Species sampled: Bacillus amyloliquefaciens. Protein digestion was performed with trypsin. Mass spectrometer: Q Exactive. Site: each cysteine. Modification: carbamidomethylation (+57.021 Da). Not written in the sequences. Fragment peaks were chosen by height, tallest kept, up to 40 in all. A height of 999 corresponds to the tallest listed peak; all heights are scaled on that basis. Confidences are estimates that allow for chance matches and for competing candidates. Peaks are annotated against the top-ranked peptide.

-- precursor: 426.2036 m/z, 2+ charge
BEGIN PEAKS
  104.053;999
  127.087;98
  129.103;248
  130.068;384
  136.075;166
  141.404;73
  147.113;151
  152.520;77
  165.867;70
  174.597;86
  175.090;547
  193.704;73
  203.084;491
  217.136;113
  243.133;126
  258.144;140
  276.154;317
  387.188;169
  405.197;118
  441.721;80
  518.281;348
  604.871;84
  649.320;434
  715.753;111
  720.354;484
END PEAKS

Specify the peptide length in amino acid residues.
Peptide length = 7 residues.

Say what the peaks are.
104.05: imm. M | 129.10: y1-H2O | 147.11: y1 | 175.09: a2 | 203.08: b2 | 243.13: LE internal | 258.14: y2-H2O | 276.15: y2 | 387.19: y3-H2O | 405.20: y3 | 518.28: y4 | 649.32: y5 | 720.35: y6

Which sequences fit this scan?
MAMLEEK 99%

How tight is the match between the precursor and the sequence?
Against the calculated m/z of 426.2037, the error is -0.3 ppm.